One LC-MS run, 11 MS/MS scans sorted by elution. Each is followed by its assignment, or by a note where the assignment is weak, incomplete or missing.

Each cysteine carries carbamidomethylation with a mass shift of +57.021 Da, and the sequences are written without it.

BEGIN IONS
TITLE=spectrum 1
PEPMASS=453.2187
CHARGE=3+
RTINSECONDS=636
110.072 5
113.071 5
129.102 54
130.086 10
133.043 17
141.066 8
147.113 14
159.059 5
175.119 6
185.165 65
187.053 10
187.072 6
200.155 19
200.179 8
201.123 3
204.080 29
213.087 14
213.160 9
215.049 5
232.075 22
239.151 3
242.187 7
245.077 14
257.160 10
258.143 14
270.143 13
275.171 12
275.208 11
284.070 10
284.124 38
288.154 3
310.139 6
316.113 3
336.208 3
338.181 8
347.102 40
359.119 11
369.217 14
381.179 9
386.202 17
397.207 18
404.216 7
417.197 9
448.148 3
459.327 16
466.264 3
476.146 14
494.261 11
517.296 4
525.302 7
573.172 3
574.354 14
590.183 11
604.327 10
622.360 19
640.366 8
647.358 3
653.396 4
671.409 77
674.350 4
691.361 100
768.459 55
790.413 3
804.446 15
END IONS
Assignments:
129.102 → y(1)-H2O
130.086 → y(1)-NH3
133.043 → a(1)
147.113 → y(1)
204.080 → a(2)
232.075 → b(2)
275.208 → y(2)
284.124 → int. PDA
310.139 → int. PPD
316.113 → int. ADE
336.208 → y(6)^2
347.102 → b(3)
359.119 → int. DEN
381.179 → int. PPDA
397.207 → int. PDAL
448.148 → a(4)
459.327 → y(4)
476.146 → b(4)
494.261 → int. PPDAL
525.302 → int. PDALK
574.354 → y(5)
590.183 → b(5)
622.360 → int. PPDALK
653.396 → y(6)-H2O
671.409 → y(6)
768.459 → y(7)
Shortlist:
  CADENPPDALKK | 99%
Modifications: only the fixed ones; Mass error: -0.1 ppm; Cleavages seen: 9 of 11; Protein's organism: Apis mellifera; Stretches of unproven order: C1-A2, A9-L10

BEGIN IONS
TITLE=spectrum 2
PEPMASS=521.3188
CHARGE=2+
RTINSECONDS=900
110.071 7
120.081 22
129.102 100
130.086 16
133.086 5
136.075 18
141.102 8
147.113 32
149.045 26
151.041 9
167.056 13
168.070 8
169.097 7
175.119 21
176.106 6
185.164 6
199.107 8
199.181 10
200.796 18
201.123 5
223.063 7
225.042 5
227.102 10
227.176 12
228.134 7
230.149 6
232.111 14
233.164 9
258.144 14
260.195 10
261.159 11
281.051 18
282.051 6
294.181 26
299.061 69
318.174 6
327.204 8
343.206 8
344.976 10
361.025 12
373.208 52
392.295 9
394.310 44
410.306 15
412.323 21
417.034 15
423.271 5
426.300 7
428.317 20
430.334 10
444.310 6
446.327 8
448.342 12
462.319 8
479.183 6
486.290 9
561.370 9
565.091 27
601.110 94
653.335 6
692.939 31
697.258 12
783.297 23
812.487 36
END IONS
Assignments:
129.102 → y(1)-H2O
130.086 → y(1)-NH3
147.113 → y(1)
230.149 → b(2)
258.144 → y(2)-H2O
373.208 → y(3)
486.290 → y(4)
812.487 → y(8)
Shortlist:
  TKGGIVLPEK | 90%
Modifications: none; Mass error: +0.0 ppm; Cleavages seen: 4 of 9; Protein's organism: Apis mellifera; Stretches of unproven order: T1-K2, G3-V6, P8-E9

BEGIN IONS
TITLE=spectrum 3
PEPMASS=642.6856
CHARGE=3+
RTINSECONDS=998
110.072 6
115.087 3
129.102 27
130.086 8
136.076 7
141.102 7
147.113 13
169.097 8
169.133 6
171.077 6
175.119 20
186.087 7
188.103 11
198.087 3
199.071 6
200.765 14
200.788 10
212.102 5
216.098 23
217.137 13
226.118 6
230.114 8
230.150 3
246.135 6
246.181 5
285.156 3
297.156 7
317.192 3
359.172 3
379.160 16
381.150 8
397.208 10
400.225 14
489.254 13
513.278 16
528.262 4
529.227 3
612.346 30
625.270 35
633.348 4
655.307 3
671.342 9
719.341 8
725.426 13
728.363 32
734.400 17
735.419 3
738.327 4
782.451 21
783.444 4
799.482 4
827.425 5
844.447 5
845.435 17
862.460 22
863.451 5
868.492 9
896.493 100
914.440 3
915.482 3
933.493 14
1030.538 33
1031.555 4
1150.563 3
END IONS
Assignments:
129.102 → y(1)-H2O
130.086 → y(1)-NH3
141.102 → int. PA-CO
147.113 → y(1)
169.097 → int. PA
212.102 → int. NP
230.114 → int. QT
230.150 → int. TK
285.156 → int. LGN
297.156 → int. PAQ
513.278 → b(4)
612.346 → b(5)
633.348 → y(5)
655.307 → int. PAQTEQ
725.426 → b(6)
734.400 → y(6)
782.451 → b(7)
827.425 → y(15)-NH3^2
844.447 → y(7)-H2O
845.435 → y(7)-NH3
862.460 → y(7)
868.492 → a(8)
896.493 → b(8)
915.482 → y(8)-H2O
933.493 → y(8)
1030.538 → y(9)
Shortlist:
  VRQEVLGNPAQTEQTKK | 99%
Modifications: none; Mass error: +1.0 ppm; Cleavages seen: 10 of 16; Protein's organism: Apis mellifera; Stretches of unproven order: V1-E4, E13-K16

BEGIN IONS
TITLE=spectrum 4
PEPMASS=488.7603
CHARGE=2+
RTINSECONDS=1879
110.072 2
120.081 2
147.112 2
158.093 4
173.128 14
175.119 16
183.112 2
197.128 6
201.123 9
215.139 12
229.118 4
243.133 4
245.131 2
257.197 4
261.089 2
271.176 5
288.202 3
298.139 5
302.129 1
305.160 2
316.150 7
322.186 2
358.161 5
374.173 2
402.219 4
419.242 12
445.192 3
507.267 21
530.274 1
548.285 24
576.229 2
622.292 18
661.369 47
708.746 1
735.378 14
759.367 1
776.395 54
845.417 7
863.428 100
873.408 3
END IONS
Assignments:
158.093 → y(1)-NH3
173.128 → a(2)
175.119 → y(1)
183.112 → b(2)-H2O
201.123 → b(2)
215.139 → int. IE-CO
229.118 → int. DI
243.133 → int. IE
245.131 → int. ML
261.089 → int. EM
271.176 → y(2)-NH3
288.202 → y(2)
298.139 → b(3)-H2O
316.150 → b(3)
322.186 → y(5)-H2O^2
358.161 → int. DIE
374.173 → int. IEM
402.219 → y(3)-NH3
419.242 → y(3)
445.192 → int. SDIE
530.274 → y(4)-H2O
548.285 → y(4)
661.369 → y(5)
759.367 → y(6)-NH3
776.395 → y(6)
845.417 → y(7)-H2O
863.428 → y(7)
Shortlist:
  ISDIEMLR | 99%
Modifications: none; Mass error: +0.1 ppm; Cleavages seen: 7 of 7; Protein's organism: Apis mellifera; Stretches of unproven order: none

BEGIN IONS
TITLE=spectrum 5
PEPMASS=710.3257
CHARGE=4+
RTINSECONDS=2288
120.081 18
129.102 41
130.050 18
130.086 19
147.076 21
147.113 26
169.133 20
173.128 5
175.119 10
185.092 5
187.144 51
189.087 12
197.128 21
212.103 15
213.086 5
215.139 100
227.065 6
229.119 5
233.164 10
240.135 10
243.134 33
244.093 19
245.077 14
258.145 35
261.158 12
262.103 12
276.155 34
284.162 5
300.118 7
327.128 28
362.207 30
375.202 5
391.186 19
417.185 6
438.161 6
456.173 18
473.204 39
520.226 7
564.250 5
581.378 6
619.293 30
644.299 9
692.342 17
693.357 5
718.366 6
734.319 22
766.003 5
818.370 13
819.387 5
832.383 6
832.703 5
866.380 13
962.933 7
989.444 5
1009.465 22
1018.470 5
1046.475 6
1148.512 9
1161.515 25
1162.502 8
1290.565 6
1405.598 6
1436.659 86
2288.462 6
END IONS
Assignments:
120.081 → F immonium
129.102 → y(1)-H2O
130.086 → y(1)-NH3
147.113 → y(1)
189.087 → int. TS
215.139 → a(2)
227.065 → int. ED-H2O
229.119 → int. ID
243.134 → b(2)
244.093 → int. DQ
245.077 → int. ED
258.145 → y(2)-H2O
276.155 → y(2)
391.186 → y(3)
520.226 → y(4)
619.293 → y(5)
644.299 → b(11)^2
734.319 → y(6)
832.383 → y(21)^3
1018.470 → y(9)
1436.659 → y(12)
Shortlist:
  IETSIDQQKEDDFRDGNIDVEDEK | 90%
Modifications: none; Mass error: -3.6 ppm; Cleavages seen: 11 of 23; Protein's organism: Apis mellifera; Stretches of unproven order: I1-E2, S4-D11, F13-D15, G16-I18

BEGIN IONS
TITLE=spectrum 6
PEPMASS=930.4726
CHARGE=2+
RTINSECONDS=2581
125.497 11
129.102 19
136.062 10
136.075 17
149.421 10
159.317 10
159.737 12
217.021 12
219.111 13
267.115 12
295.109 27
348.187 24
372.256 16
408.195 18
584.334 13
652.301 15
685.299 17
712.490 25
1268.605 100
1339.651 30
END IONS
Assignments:
129.102 → y(1)-H2O
136.075 → Y immonium
267.115 → a(2)
295.109 → b(2)
372.256 → y(3)
408.195 → b(3)
584.334 → y(5)
1268.605 → y(12)
1339.651 → y(13)
Shortlist:
  YMILAPAAMANEPDPKK | 90%
Modifications: none; Mass error: -0.8 ppm; Cleavages seen: 6 of 16; Protein's organism: Apis mellifera; Stretches of unproven order: Y1-M2, P6-E12, P13-D14, P15-K17

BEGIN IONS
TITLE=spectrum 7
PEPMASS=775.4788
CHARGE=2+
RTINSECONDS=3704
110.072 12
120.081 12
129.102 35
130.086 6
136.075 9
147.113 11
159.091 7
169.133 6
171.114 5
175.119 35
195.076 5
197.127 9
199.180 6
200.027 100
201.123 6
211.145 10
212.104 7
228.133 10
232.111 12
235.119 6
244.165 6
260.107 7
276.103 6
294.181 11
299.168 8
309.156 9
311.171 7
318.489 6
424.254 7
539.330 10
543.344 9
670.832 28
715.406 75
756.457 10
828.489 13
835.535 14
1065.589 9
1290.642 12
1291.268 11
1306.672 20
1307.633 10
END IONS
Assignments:
120.081 → F immonium
129.102 → y(1)-H2O
130.086 → y(1)-NH3
147.113 → y(1)
228.133 → int. GGI
294.181 → y(2)
299.168 → int. GGIA
309.156 → int. PPGG
311.171 → int. PVGG
424.254 → int. PVGGI
715.406 → y(7)
828.489 → y(8)
835.535 → b(9)
Shortlist:
  KPVGGIAVLPPGGLFK | 90%
Modifications: none; Mass error: +2.5 ppm; Cleavages seen: 4 of 15; Protein's organism: Apis mellifera; Stretches of unproven order: K1-V8, P10-L14

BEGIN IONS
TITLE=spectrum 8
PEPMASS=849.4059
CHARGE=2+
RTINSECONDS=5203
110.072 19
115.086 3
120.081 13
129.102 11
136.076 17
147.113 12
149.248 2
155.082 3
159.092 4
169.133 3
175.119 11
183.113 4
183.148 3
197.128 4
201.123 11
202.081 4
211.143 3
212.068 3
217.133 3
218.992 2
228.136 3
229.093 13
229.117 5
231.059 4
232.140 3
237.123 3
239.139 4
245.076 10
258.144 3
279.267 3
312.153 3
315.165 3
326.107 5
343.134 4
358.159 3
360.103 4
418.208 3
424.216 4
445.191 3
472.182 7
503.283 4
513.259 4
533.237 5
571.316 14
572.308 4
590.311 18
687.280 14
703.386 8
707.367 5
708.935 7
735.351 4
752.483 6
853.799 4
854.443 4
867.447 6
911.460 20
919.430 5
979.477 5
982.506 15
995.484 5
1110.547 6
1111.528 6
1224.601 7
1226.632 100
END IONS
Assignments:
120.081 → F immonium
175.119 → y(1)
212.068 → b(2)-NH3
229.093 → b(2)
232.140 → y(2)
326.107 → b(3)-NH3
343.134 → b(3)
472.182 → b(4)
735.351 → y(13)^2
854.443 → y(7)
911.460 → y(8)
982.506 → y(9)
1226.632 → y(11)
Shortlist:
  NNNEPFAGFFSQIGR | 99%
Modifications: none; Mass error: +0.9 ppm; Cleavages seen: 8 of 14; Protein's organism: Apis mellifera; Stretches of unproven order: P5-F6, F9-I13

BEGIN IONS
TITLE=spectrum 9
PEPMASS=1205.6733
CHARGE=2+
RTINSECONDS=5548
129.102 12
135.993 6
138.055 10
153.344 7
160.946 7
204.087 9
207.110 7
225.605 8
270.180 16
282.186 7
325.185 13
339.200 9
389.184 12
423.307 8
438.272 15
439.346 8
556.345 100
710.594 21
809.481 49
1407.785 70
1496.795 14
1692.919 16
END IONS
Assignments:
129.102 → y(1)-H2O
270.180 → b(3)
325.185 → int. GIGP
389.184 → int. SIMG
556.345 → y(5)
809.481 → y(8)
1407.785 → y(14)
1692.919 → y(17)
Shortlist:
  LVGYSVVGVEPSIMGIGPVPAIQK | 60%
  none of these | 40%

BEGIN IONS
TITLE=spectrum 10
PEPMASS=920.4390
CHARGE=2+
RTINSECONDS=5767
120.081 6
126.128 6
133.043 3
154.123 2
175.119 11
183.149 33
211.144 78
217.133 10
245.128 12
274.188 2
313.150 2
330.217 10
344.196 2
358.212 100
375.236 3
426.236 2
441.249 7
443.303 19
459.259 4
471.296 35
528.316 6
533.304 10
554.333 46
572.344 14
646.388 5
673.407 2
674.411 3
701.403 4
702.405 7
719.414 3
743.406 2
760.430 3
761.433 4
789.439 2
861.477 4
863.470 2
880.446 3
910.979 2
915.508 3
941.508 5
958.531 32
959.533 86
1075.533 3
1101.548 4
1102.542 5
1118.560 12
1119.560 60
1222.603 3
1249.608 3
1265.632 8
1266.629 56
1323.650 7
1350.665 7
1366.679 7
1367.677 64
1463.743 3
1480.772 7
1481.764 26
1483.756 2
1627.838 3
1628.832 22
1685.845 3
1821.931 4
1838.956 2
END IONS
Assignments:
120.081 → F immonium
175.119 → y(1)
Shortlist:
  VWFSDLFNGNEELNR | 60%
  none of these | 40%

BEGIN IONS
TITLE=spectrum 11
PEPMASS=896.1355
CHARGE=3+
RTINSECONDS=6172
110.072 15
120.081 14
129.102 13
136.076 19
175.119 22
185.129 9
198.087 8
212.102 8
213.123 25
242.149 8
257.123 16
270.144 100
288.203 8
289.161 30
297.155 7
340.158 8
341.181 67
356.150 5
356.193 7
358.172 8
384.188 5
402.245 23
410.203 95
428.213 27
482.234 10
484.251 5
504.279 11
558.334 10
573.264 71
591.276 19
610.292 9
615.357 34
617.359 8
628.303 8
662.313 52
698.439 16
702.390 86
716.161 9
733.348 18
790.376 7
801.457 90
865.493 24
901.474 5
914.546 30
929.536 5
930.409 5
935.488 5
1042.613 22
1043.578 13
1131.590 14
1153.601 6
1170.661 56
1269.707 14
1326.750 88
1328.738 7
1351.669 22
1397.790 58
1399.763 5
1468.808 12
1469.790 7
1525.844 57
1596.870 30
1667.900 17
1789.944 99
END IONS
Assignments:
136.076 → Y immonium
175.119 → y(1)
185.129 → b(2)
288.203 → y(2)
504.279 → y(4)
617.359 → y(5)
929.536 → y(8)
1131.590 → y(10)
1351.669 → y(12)
Shortlist:
  ALQQLPTVIADNAGYDSAQLISELR | 90%
Modifications: none; Mass error: -4.7 ppm; Cleavages seen: 8 of 24; Protein's organism: Apis mellifera; Stretches of unproven order: A1-L2, Q3-A13, G14-Y15, D16-S17, A18-L20, S22-E23

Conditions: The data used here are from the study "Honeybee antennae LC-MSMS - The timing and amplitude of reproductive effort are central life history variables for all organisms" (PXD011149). Origin (species): Apis mellifera. Nurse bee antennae homogenized in liquid nitrogen, urea/thiourea/CHAPS lysis, trypsin digestion, high pH reversed-phase fractionation into 7 fractions; nano-LC-MS/MS on Q Exactive HF with EASY-nLC 1200; label-free quantification in PEAKS. Enzyme: trypsin.